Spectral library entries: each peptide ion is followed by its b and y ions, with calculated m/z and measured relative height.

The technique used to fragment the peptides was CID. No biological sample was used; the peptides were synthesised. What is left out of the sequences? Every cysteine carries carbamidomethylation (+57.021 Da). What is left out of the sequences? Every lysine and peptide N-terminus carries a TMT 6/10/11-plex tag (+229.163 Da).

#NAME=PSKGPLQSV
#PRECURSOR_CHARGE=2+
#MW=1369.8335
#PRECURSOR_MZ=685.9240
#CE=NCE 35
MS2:
583.869 <100>[b_7(2+)] 627.385 <44>[b_8(2+)] 519.839 <31>[b_6(2+)] 414.255 <7>[b_2] 771.513 <7>[b_3] 828.534 <5>[b_4]
1038.671 <5>[b_6] 957.593 <4>[y_7] 600.335 <3>[y_6] 1044.625 <3>[y_8] 463.297 <2>[b_5(2+)] 543.314 <2>[y_5]
//

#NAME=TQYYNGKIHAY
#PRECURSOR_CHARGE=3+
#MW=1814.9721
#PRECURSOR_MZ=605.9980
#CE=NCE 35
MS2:
713.908 <100>[b_8(2+)] 657.366 <57>[b_7(2+)] 516.295 <22>[y_7(2+)] 782.438 <18>[b_9(2+)] 390.177 <15>[y_3] 622.340 <15>[b_3]
459.276 <11>[b_2] 785.403 <7>[b_4] 597.827 <6>[y_8(2+)] 503.261 <4>[y_4] 899.446 <4>[b_5] 253.118 <3>[y_2]
917.541 <3>[y_6] 1031.583 <1>[y_7]
//

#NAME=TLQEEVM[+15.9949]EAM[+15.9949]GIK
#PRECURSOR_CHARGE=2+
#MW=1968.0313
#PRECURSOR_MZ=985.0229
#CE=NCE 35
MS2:
376.276 <100>[y_1] 929.514 <75>[b_6] 546.381 <50>[y_3] 701.403 <50>[b_4] 764.454 <50>[y_5] 830.446 <50>[b_5]
1205.592 <50>[b_8] 1593.770 <50>[b_12] 572.361 <25>[b_3]
//

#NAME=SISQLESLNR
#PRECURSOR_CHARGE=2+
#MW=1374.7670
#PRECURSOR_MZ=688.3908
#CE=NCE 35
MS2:
489.278 <100>[y_4] 887.504 <94>[b_6] 946.495 <44>[y_8] 645.377 <40>[b_4] 758.461 <30>[b_5] 317.202 <27>[b_1]
430.286 <24>[b_2] 859.463 <23>[y_7] 1201.663 <22>[b_9] 974.536 <20>[b_7] 1059.579 <20>[y_9] 402.246 <17>[y_3]
731.405 <17>[y_6] 517.318 <15>[b_3] 618.321 <14>[y_5] 289.162 <11>[y_2] 1087.620 <9>[b_8] 473.751 <4>[y_8(2+)]
//

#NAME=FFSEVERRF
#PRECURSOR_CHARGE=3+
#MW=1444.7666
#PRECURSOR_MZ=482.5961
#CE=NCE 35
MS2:
353.703 <100>[y_5(2+)] 740.382 <64>[b_4] 239.648 <57>[y_3(2+)] 166.086 <29>[y_1] 968.493 <29>[b_6] 524.307 <21>[b_2]
461.741 <14>[y_7(2+)] 611.339 <14>[b_3] 377.239 <7>[b_1] 418.225 <7>[y_6(2+)] 535.275 <7>[y_8(2+)] 562.801 <7>[b_7(2+)]
//

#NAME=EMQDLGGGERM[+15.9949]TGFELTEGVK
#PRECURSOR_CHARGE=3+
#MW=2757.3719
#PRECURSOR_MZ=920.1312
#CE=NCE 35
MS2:
733.339 <100>[b_4] 1013.527 <75>[y_17(2+)] 376.276 <25>[y_1] 532.366 <25>[y_3] 875.540 <25>[y_6] 877.906 <25>[b_14(2+)]
1114.014 <25>[b_18(2+)] 1302.631 <25>[b_10] 661.408 <12>[y_4] 762.456 <12>[y_5] 806.932 <12>[y_12(2+)] 846.423 <12>[b_5]
942.427 <12>[b_15(2+)] 1004.583 <12>[y_7] 1146.530 <12>[b_9] 1192.059 <12>[b_20(2+)]
//

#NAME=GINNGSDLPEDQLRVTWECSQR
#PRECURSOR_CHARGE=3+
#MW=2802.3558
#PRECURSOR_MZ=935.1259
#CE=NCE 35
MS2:
958.968 <100>[y_15(2+)] 731.865 <64>[y_11(2+)] 887.442 <58>[b_7] 1341.648 <22>[b_11] 789.378 <21>[y_12(2+)] 1127.569 <18>[b_18(2+)]
1000.526 <15>[b_8] 550.240 <11>[y_4] 902.426 <11>[y_14(2+)] 869.950 <7>[b_14(2+)] 1202.551 <7>[y_20(2+)] 1226.621 <7>[b_10]
1315.129 <7>[b_21(2+)] 1065.478 <6>[y_8] 966.410 <5>[y_7] 628.362 <4>[b_4] 865.362 <4>[y_6] 919.484 <4>[b_15(2+)]
1088.508 <4>[y_18(2+)] 514.319 <3>[b_3] 853.899 <3>[y_13(2+)] 970.008 <3>[b_16(2+)] 1016.481 <3>[y_16(2+)] 1207.584 <3>[b_19(2+)]
1251.100 <3>[b_20(2+)] 400.276 <2>[b_2] 611.293 <2>[y_9(2+)] 667.835 <2>[y_10(2+)] 679.283 <2>[y_5] 772.415 <2>[b_6]
1063.047 <2>[b_17(2+)] 1145.530 <2>[y_19(2+)] 1462.722 <2>[y_11] 1469.707 <2>[b_12] 685.383 <1>[b_5] 1059.997 <1>[y_17(2+)]
//

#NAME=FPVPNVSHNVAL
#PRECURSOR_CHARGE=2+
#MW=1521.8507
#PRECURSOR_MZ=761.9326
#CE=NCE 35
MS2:
660.867 <100>[b_10(2+)] 696.385 <82>[b_11(2+)] 611.333 <39>[b_9(2+)] 573.360 <12>[b_3] 883.524 <9>[b_6] 950.505 <8>[y_9]
970.556 <8>[b_7] 554.311 <7>[b_8(2+)] 377.239 <5>[b_1] 1146.627 <5>[y_11] 640.341 <4>[y_6] 553.309 <3>[y_5]
1107.615 <3>[b_8] 739.410 <2>[y_7] 784.456 <2>[b_5]
//

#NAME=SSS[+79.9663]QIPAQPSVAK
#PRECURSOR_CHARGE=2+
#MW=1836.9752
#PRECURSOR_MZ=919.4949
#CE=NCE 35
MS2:
1026.615 <100>[y_8] 812.375 <53>[b_5] 730.466 <46>[y_5] 376.276 <18>[y_1] 1108.524 <17>[b_8] 447.313 <8>[y_2]
858.525 <7>[y_6] 1139.699 <7>[y_9] 1267.757 <7>[y_10] 633.413 <6>[y_4] 634.382 <4>[y_10(2+)] 761.397 <4>[y_12(2+)]
980.465 <4>[b_7] 546.381 <3>[y_3] 1462.714 <3>[b_12] 404.234 <2>[b_2] 570.353 <2>[y_9(2+)] 699.291 <2>[b_4]
317.202 <1>[b_1] 929.562 <1>[y_7]
//

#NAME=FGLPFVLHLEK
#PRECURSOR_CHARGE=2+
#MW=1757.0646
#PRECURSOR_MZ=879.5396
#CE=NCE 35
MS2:
1211.735 <100>[y_8] 547.344 <61>[b_3] 434.260 <37>[b_2] 755.461 <37>[y_4] 1003.618 <27>[b_7] 618.402 <24>[y_3]
376.276 <21>[y_1] 791.465 <20>[b_5] 890.534 <20>[b_6] 505.318 <19>[y_2] 1382.803 <19>[b_10] 377.239 <17>[b_1]
868.545 <16>[y_5] 1140.677 <14>[b_8] 967.614 <11>[y_6] 1381.840 <11>[y_10] 1253.761 <8>[b_9] 606.371 <7>[y_8(2+)]
434.776 <6>[y_5(2+)] 691.905 <6>[b_10(2+)] 1114.682 <5>[y_7] 644.397 <3>[b_4] 1324.819 <3>[y_9] 570.842 <2>[b_8(2+)]
627.384 <2>[b_9(2+)] 662.913 <2>[y_9(2+)]
//